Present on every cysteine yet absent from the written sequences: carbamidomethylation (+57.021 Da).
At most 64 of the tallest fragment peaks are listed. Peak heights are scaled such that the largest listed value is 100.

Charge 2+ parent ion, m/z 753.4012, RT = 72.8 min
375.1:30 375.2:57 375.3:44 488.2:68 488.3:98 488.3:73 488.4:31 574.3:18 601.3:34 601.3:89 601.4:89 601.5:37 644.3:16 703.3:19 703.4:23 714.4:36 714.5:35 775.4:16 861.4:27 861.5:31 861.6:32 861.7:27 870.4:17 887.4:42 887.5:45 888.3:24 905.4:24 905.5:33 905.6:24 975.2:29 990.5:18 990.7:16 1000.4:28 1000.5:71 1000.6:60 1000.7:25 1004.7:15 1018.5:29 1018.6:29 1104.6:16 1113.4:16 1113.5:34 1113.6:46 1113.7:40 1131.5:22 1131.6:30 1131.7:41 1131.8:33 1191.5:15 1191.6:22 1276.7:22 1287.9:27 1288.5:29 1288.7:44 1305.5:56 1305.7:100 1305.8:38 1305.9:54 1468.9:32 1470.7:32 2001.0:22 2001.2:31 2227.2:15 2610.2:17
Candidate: SINSNEFIIINNK
Reliability: 99%
Chemical formula: C66H108N18O22 | From protein: Chaperone protein DnaJ (dnaJ, Q6MT07) | Protein positions: 309-321
Marked peaks: 375.2 (y3); 488.3 (y4); 601.3 (y5); 644.3 (y11-H2O(2+)); 714.4 (y6); 775.4 (b7-NH3); 861.6 (y7); 887.5 (b8-H2O); 888.3 (b8-H2O+i); 905.5 (b8); 990.5 (y8); 1000.5 (b9-H2O); 1018.6 (b9); 1104.6 (y9); 1113.6 (b10-H2O); 1131.7 (b10); 1191.6 (y10); 1287.9 (y11-H2O); 1305.7 (y11)

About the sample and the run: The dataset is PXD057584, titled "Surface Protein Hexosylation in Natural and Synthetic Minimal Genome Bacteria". The study's record names Mycoplasmoides genitalium G37 and Mycoplasma mycoides subsp. capri str. GM12. Conditions of this sample: strain: JCVI-Syn3A; material: membrane-enriched cell fraction; genotype: synthetic minimal genome; medium: SP4 medium with 3 mg/mL maltose; time: stationary phase; extract: trypsin/Lys-C digest, C18 cleanup. Cleaved with trypsin. For these measurements the instrument was LTQ Orbitrap Velos Pro. Low-resolution MS/MS; allow 0.5 m/z on fragment masses.